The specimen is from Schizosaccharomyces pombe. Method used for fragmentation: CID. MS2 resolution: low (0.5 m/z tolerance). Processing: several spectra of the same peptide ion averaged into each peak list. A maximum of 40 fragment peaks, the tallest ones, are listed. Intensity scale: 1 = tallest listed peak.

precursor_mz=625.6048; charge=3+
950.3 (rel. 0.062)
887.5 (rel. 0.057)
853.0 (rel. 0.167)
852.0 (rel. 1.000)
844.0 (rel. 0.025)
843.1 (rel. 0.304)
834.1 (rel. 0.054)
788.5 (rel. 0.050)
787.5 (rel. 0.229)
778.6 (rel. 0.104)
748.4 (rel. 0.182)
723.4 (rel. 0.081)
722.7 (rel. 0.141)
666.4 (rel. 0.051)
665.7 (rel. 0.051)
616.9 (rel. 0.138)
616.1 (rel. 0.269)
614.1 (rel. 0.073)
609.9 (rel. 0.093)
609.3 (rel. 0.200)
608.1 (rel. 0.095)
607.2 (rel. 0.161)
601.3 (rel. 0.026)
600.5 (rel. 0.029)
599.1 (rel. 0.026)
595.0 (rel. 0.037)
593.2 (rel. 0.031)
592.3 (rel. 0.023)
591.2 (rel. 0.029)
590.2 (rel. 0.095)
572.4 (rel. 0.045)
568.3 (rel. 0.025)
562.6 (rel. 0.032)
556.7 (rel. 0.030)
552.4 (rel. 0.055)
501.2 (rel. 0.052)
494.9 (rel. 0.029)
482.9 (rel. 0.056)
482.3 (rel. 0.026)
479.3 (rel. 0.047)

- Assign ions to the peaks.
  y9^2 494.9; y10^2 +D 552.4; y11^2 +N 609.3; y13^2 +NL 722.7; y14^2 +E 787.5; y15^2 +E 852.0; y15-H2O^2 843.1

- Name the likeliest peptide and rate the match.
  TAEENLNDEANHTSSDK
Estimated confidence: very high, 99%